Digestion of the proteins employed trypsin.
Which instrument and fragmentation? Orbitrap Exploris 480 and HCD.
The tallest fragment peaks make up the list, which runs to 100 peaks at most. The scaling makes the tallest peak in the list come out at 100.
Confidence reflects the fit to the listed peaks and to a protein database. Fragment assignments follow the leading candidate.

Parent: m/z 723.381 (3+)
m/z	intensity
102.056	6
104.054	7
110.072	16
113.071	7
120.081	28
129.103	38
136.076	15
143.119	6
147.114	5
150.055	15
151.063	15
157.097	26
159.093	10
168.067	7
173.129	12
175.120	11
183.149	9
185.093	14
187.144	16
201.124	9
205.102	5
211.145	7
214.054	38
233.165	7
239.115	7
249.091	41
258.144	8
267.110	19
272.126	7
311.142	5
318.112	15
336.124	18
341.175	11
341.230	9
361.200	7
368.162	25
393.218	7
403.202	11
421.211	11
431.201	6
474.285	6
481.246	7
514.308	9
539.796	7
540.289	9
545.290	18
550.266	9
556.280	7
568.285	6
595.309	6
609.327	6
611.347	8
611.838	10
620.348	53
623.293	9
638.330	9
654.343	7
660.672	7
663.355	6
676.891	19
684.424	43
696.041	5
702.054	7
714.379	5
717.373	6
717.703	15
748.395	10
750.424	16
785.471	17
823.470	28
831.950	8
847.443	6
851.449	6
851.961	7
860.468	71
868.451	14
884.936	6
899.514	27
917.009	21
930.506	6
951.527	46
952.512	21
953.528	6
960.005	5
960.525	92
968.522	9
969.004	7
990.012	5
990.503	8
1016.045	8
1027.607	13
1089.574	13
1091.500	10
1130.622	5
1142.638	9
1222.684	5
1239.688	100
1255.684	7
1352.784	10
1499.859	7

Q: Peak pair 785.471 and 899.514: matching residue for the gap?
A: The gap comes to 114.043. The residue that fits is asparagine (N), residue mass 114.043.

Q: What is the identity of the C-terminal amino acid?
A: Residue: arginine (R).

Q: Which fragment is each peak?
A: 175.120 y1 | 361.200 y2 | 474.285 y3 | 684.424 y5 | 785.471 y6 | 899.514 y7 | 1027.607 y8 | 514.308 y8 2+ | 1142.638 y9 | 1239.688 y10 | 620.348 y10 2+ | 1352.784 y11 | 676.891 y11 2+ | 750.424 y12 2+ | 831.950 y13 2+ | 860.468 y14 2+ | 917.009 y15 2+ | 960.525 y16 2+ | 249.091 b2 | 336.124 b3 | 611.347 y10-H2O 2+ | 611.838 y10-NH3 2+ | 851.961 y14-NH3 2+ | 951.527 y16-H2O 2+ | 185.093 b2-CH4SO | 272.126 b3-CH4SO | 318.112 b3-H2O | 431.201 b4-H2O | 717.373 p-H2O 3+ | 717.703 p-NH3 3+ | 173.129 int SI-CO | 183.149 int LP-CO | 201.124 int SI | 211.145 int LP | 258.144 int SIG | 311.142 int YF | 368.162 int GYF | 421.211 int SIGY | 481.246 int IGYF | 104.054 immonium M | 120.081 immonium F | 136.076 immonium Y | 159.093 immonium W

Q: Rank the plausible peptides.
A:
#1 TM[Oxidation]SIGYFLPDKNTPIIWR, probability 0.99

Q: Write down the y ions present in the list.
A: y1, y2, y3, y5, y6, y7, y8, y9, y10, y11, y12, y13, y14, y15 and y16.

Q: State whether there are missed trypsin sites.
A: 1 in total, after K11.

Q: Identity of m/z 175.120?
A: The signal at m/z 175.120 is annotated y1: the last residue (R), charge 1+.